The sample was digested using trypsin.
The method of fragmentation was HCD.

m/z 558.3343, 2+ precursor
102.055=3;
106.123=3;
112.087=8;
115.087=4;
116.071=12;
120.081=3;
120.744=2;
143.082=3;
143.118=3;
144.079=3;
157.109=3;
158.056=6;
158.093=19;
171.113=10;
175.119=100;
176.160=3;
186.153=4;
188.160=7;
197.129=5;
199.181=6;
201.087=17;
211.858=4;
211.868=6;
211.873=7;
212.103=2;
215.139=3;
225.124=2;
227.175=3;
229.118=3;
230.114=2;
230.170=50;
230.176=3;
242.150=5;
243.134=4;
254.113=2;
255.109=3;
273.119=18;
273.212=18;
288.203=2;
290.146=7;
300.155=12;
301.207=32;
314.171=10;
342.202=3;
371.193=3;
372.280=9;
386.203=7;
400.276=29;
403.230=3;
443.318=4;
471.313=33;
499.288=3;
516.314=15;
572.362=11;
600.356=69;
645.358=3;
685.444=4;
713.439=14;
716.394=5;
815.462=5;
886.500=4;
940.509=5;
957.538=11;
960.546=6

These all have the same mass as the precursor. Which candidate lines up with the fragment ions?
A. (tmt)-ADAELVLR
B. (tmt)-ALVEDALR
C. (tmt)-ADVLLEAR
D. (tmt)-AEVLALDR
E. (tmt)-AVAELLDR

Choice E ((tmt)-AVAELLDR). Counting the matched b and y ions gives 4 for A, 4 for B, 3 for C, 6 for D and 12 for E.

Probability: 0.99
Peak assignments:
102.055,imm(E)
112.087,imm(R-NH3)
143.118,VA-CO internal
157.109,y1-H2O
158.093,y1-NH3
171.113,VA internal
175.119,y1
199.181,LL-CO internal
201.087,AE internal
215.139,EL-CO internal
225.124,EL-H2O internal
227.175,LL internal
229.118,LD internal
230.170,intact tag
243.134,EL internal
273.119,y2-NH3
273.212,a1
290.146,y2
300.155,VAE internal
301.207,b1
314.171,AEL internal
342.202,LLD internal
372.280,a2
386.203,y3-NH3
400.276,b2
403.230,y3
443.318,a3
471.313,b3
499.288,y4-NH3
516.314,y4
572.362,a4
600.356,b4
645.358,y5
685.444,a5
713.439,b5
716.394,y6
815.462,y7